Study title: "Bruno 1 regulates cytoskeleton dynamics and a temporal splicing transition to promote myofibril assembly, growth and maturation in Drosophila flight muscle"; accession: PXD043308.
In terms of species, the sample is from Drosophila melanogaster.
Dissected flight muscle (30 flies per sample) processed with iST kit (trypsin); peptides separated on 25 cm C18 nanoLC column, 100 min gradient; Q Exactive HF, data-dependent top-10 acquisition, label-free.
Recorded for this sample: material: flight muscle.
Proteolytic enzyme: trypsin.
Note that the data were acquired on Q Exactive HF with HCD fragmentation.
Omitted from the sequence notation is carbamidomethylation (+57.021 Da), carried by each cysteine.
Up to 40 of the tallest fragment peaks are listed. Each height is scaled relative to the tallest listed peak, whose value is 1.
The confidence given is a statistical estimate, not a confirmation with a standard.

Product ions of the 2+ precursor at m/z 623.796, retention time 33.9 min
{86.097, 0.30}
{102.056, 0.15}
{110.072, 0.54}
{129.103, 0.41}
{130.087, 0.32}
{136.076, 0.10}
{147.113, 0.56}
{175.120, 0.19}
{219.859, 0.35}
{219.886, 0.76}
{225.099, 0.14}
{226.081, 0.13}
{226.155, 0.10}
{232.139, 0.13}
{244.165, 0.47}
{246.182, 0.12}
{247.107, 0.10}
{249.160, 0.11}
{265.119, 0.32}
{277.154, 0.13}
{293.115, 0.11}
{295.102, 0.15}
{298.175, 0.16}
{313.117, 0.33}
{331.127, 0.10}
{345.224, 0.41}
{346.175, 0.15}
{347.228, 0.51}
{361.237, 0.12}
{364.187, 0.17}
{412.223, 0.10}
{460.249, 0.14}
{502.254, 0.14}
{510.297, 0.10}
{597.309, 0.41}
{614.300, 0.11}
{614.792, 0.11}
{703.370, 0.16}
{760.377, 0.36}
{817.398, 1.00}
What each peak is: y1 +R = 175.120, y2 +G = 232.139, y3 +I = 345.224, y4 +D = 460.249, y5 +H = 597.309, y6 +Y = 760.377, y7 +G = 817.398, y9^2 +SV = 502.254, b3 +ENS = 331.127, b2-H2O = 226.081, b3-H2O = 313.117, a1 = 102.056, parent-H2O^2 = 614.792, immonium L/I = 86.097, immonium H = 110.072, immonium Y = 136.076
Peptide: ENSVGYHDIGR, 0.99
Formula: C52H79N17O19
Monoisotopic mass: 1245.5738 Da
Backbone bonds with an ion: 9 of 10
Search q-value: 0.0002
Residues the ladder does not order: E1-N2